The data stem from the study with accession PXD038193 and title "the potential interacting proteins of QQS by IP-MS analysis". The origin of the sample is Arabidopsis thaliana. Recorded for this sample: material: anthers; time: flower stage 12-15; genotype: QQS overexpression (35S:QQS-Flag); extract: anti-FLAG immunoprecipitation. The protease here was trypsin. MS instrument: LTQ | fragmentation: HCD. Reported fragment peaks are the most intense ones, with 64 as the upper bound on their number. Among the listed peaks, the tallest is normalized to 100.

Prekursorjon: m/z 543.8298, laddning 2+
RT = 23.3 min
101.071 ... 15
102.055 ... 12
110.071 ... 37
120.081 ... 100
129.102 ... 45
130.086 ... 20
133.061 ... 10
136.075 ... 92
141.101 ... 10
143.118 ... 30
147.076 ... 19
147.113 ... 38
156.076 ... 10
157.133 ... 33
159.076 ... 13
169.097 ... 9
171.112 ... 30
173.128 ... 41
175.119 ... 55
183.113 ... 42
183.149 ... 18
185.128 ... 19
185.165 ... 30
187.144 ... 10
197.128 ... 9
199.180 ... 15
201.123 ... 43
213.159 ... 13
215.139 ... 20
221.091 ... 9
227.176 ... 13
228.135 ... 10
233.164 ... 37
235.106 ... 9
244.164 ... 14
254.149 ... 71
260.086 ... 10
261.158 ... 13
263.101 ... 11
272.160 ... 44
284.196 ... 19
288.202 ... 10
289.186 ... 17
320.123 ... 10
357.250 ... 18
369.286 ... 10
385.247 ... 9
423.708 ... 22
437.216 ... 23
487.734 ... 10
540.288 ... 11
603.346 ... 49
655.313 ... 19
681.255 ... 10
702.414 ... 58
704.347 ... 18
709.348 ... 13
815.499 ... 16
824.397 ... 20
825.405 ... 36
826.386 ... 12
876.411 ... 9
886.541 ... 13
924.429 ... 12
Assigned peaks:
147.113,y1
289.186,y3
603.346,y7
702.414,y8
815.499,y9
886.541,y10
201.123,b2
272.160,b3
385.247,b4
129.102,y1-18
130.086,y1-17
183.113,b2-18
254.149,b3-18
173.128,a2
244.164,a3
357.250,a4
284.196,AIV internal
Peptide call: LSAIVGSAVAAK [99%]
Precursor mass error: +0.5 ppm
Intensity explained: 37%
Cleavages seen: 6 of 11
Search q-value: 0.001
Neutral mass: 1085.645 Da
Residues whose order the peaks leave open: L1-S2, G6-V9